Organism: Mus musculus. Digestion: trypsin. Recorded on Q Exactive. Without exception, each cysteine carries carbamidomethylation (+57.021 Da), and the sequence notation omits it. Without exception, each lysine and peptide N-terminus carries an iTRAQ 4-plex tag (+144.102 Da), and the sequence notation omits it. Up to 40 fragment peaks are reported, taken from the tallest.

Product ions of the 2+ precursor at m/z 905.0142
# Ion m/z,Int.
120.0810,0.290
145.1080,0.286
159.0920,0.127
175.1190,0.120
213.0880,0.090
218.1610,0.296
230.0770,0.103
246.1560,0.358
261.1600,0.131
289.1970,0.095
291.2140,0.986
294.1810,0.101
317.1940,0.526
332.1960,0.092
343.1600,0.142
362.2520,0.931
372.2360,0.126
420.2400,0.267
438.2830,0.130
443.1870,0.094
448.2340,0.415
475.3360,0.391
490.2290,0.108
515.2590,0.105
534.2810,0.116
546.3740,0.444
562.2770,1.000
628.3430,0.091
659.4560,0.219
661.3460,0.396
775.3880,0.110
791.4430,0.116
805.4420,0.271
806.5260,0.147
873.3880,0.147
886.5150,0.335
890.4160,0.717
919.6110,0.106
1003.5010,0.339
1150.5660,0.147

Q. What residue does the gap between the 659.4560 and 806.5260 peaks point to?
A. That is a gap of 147.0700, so it matches phenylalanine (F) (residue mass 147.0684).

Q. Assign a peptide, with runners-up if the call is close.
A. TAMNVNDLFLAIAK
Conf.: 0.99

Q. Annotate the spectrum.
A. 291.21 [y1], 362.25 [y2], 475.34 [y3], 546.37 [y4], 659.46 [y5], 806.53 [y6], 919.61 [y7], 246.16 [b1], 317.19 [b2], 448.23 [b3], 562.28 [b4], 661.35 [b5], 775.39 [b6], 890.42 [b7], 1003.50 [b8], 1150.57 [b9], 873.39 [b7-17], 218.16 [a1], 289.20 [a2], 420.24 [a3], 534.28 [a4], 230.08 [int(ND)], 261.16 [int(LF)], 332.20 [int(FLA)], 343.16 [int(NDL)], 443.19 [int(NVND)], 490.23 [int(NDLF)], 120.08 [imm(F)], 145.11 [cleaved tag]

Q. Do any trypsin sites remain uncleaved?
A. No missed sites.

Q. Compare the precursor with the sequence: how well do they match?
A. Against the calculated m/z of 905.0128, the error is +1.6 ppm.

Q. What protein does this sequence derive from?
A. Ras-related protein Rab-5B (Rab5b, P61021), residues 166 to 179.

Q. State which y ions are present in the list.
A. y1, y2, y3, y4, y5, y6 and y7.